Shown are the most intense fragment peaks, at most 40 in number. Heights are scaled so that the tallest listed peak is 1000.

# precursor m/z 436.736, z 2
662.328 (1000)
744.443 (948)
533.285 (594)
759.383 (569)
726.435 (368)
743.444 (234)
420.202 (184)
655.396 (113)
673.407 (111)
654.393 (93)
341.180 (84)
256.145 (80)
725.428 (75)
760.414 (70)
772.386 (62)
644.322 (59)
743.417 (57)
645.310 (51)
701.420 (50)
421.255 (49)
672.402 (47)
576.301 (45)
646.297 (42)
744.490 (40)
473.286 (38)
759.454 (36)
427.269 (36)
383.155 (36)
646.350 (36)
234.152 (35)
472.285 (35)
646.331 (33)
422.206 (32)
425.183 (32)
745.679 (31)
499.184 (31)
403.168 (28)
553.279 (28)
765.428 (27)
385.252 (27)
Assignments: y5 = 662.328; y4 = 533.285; y6 = 759.383; y3 = 420.202; y5-H2O = 644.322; y5-NH3 = 645.310; y3-NH3 = 403.168
Candidate: IPELMNR (confidence 99%)
Modifications: none; Calculated mass: 871.4586 Da; Explained intensity: 45%; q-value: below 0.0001; Organism: Schizosaccharomyces pombe

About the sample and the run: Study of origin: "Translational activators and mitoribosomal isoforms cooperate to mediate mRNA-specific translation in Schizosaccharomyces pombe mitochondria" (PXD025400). The sample comes from Schizosaccharomyces pombe 927. The sample: material: mitochondria; extract: anti-cMyc immunoprecipitate. Digestion enzyme: trypsin. The spectra were recorded on timsTOF Pro.